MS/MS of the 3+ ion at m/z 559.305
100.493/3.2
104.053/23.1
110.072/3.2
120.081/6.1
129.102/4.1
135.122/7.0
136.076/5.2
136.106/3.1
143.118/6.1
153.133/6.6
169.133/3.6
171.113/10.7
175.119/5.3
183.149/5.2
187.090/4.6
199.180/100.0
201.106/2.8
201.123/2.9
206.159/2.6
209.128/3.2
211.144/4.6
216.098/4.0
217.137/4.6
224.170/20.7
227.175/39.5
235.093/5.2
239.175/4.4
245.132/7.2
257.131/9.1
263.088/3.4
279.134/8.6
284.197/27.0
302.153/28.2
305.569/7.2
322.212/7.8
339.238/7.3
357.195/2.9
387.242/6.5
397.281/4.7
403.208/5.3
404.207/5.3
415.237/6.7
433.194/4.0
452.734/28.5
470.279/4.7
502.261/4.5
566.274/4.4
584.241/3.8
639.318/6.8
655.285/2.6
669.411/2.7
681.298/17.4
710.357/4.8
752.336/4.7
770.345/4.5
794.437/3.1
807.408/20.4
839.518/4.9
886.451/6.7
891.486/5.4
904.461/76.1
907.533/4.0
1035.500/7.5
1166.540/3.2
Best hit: LILGLMMPPAHYDAK[Label:13C(6)]
Match probability: 0.99
Mods: a heavy SILAC label on K15 | Monoisotopic mass: 1674.8933 Da
Peak identities:
100.493/3.2 <?>
104.053/23.1 <imm. M>
110.072/3.2 <imm. H>
120.081/6.1 <?>
129.102/4.1 <?>
135.122/7.0 <y1-H2O>
136.076/5.2 <imm. Y>
136.106/3.1 <y1-NH3>
143.118/6.1 <LG-CO internal>
153.133/6.6 <y1>
169.133/3.6 <?>
171.113/10.7 <LG internal>
175.119/5.3 <?>
183.149/5.2 <?>
187.090/4.6 <?>
199.180/100.0 <a2>
201.106/2.8 <?>
201.123/2.9 <?>
206.159/2.6 <y2-H2O>
209.128/3.2 <?>
211.144/4.6 <?>
216.098/4.0 <?>
217.137/4.6 <LM-CO internal>
224.170/20.7 <y2>
227.175/39.5 <b2>
235.093/5.2 <MM-CO internal>
239.175/4.4 <?>
245.132/7.2 <LM internal>
257.131/9.1 <?>
263.088/3.4 <MM internal>
279.134/8.6 <?>
284.197/27.0 <ILG internal>
302.153/28.2 <GLM internal>
305.569/7.2 <?>
322.212/7.8 <?>
339.238/7.3 <?>
357.195/2.9 <?>
387.242/6.5 <?>
397.281/4.7 <b4>
403.208/5.3 <PPAH internal>
404.207/5.3 <y7^2>
415.237/6.7 <LGLM internal>
433.194/4.0 <GLMM internal>
452.734/28.5 <y8^2>
470.279/4.7 <?>
502.261/4.5 <y4>
566.274/4.4 <PPAHY internal>
584.241/3.8 <PAHYD internal>
639.318/6.8 <y5>
655.285/2.6 <PAHYDA internal>
669.411/2.7 <?>
681.298/17.4 <PPAHYD internal>
710.357/4.8 <y6>
752.336/4.7 <?>
770.345/4.5 <?>
794.437/3.1 <?>
807.408/20.4 <y7>
839.518/4.9 <?>
886.451/6.7 <y8-H2O>
891.486/5.4 <?>
904.461/76.1 <y8>
907.533/4.0 <?>
1035.500/7.5 <y9>
1166.540/3.2 <y10>

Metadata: Sample organism: Mus musculus. Protease for the digest: trypsin. Ion dissociation was performed by HCD.